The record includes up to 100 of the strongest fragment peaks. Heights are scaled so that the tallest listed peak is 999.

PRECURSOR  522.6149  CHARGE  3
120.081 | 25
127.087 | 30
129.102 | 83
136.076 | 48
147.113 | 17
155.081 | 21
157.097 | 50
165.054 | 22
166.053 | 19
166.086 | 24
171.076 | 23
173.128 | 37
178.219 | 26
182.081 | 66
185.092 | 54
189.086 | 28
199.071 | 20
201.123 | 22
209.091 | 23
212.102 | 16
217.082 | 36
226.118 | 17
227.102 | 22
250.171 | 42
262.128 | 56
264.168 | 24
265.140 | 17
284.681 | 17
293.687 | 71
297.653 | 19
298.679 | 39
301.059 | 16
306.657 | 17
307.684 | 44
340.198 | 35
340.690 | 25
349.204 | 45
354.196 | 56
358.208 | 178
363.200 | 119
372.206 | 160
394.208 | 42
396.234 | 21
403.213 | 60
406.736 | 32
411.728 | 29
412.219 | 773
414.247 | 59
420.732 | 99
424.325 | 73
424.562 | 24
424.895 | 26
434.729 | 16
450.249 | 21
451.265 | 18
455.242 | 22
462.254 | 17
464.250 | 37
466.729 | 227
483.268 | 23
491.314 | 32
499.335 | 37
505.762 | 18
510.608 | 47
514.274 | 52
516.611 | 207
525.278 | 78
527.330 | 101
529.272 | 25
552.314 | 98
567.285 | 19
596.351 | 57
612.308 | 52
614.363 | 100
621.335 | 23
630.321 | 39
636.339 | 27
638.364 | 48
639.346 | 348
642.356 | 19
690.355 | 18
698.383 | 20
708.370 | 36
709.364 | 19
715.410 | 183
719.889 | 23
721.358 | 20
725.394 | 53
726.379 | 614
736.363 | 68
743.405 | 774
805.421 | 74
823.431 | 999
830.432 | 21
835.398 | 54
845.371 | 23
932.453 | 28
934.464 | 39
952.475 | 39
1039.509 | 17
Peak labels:
y1	182.081
y3	451.265
y4	552.314
y5	639.346
y6	726.379
y7	823.431
y7^2	412.219
y8	952.475
y9	1039.509
b3	414.247
b4	527.330
b4^2	264.168
b5	614.363
b5^2	307.684
b6	743.405
b6^2	372.206
b7^2	420.732
b8^2	464.250
b11^2	636.339
y5-H2O	621.335
y6-H2O	708.370
y7-H2O	805.421
y7-H2O^2	403.213
y8-H2O	934.464
b3-H2O	396.234
b5-H2O	596.351
b5-H2O^2	298.679
b6-H2O	725.394
b6-H2O^2	363.200
b7-H2O^2	411.728
b8-H2O^2	455.242
a4	499.335
a6	715.410
prec-H2O^3	516.611
int. PS-CO	157.097
int. ST-H2O	171.076
int. LS-CO	173.128
int. PS	185.092
int. ST	189.086
int. SE-H2O	199.071
int. LS	201.123
int. EP-H2O	209.091
int. SE	217.082
int. EP	227.102
int. PSSTR	529.272
int. PSSTRI	642.356
immonium Y	136.076
Top candidate: RKELSEPSSTRIY [99%]
Elemental formula: C67H112N20O23 | Monoisotopic mass: 1564.8209 Da | Bond coverage: 10 of 12 | Order taken from the database: R1-E3

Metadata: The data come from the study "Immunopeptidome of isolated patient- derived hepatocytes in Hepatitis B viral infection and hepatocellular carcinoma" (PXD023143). Species sampled: Homo sapiens. The peptides went into the measurement without being digested by a protease. Spectra from Orbitrap Fusion Lumos, fragmentation method HCD.